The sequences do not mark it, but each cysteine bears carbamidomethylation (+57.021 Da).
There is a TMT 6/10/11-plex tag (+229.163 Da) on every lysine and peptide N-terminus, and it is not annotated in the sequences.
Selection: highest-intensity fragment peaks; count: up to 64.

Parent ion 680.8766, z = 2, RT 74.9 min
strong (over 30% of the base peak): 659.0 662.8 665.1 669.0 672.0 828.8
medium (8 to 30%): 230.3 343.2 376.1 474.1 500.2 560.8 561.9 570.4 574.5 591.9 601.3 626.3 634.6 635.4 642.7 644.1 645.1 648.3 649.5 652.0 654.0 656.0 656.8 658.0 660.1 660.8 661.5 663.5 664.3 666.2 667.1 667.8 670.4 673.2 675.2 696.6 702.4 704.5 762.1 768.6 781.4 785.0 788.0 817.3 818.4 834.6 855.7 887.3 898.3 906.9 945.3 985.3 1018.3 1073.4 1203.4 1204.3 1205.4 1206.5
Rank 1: LMVENEQLR
Conf.: near certain, 99%
Also possible: none
Theoretical neutral mass: 1359.7383 Da
Mass error: +0.2 ppm
Intensity explained: 24%
Backbone bonds with an ion: 5 of 8
Organism: Mus musculus
Precursor neutral mass: 1359.739 Da
Fragment ions:
| m/z | ion |
|---|---|
| 343.2 | b1 |
| 474.1 | b2 |
| 659.0 | y5 |
| 660.1 | y5 M+1 |
| 672.0 | p-18(2+) |
| 702.4 | b4 |
| 887.3 | y7 |
| 945.3 | b6 |
| 1018.3 | y8 |
| 1073.4 | b7 |

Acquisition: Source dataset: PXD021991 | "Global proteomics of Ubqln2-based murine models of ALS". The study's record names Homo sapiens and Mus musculus. Sample details: material: hippocampus; tmt channels: Ubqln2 knockout and wild type littermates mixed; method: TMT10-plex SPS-MS3, Orbitrap Fusion; fraction: 4. Protein cleavage by trypsin. Ions fragmented via CID. Fragment tolerance: 0.5 m/z.